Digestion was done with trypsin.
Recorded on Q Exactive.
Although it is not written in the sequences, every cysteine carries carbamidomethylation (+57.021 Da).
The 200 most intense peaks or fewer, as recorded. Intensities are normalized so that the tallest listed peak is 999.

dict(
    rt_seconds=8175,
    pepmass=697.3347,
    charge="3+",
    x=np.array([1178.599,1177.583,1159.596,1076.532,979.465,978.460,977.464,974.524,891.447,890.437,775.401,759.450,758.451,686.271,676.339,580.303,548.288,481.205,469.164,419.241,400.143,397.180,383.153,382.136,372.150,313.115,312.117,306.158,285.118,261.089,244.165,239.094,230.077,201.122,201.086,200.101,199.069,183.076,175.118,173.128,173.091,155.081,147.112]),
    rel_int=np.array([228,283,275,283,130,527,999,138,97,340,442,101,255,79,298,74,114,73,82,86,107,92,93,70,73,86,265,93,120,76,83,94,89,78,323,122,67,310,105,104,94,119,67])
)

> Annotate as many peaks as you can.
VT-28 internal at 173.128; y1 at 175.118; b2 at 199.069; QA internal at 200.101; VT internal at 201.122; a4 at 285.118; y2 at 306.158; b4 at 313.115; a5 at 372.150; b5-18 at 382.136; b5 at 400.143; y3 at 419.241; b6-18 at 469.164; y4 at 548.288; y5 at 676.339; b8 at 686.271; y6 at 775.401; y7 at 890.437; y7 M+1 at 891.447; y8 at 977.464; y8 M+1 at 978.460; y8 M+2 at 979.465; y9 at 1076.532; y10 at 1177.583

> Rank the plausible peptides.
- [Gln->pyro-Glu]-QSGGSSQAGAVTVSDVQELMR (99%)

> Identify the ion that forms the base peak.
The signal at m/z 977.464 is annotated y8: the last 8 residues (SDVQELMR), charge 1+.

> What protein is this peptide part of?
26S proteasome non-ATPase regulatory subunit 9 (PSMD9, G7N617, Macaca mulatta), residues 8 to 28.

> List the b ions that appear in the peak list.
b2, b4, b5 and b8.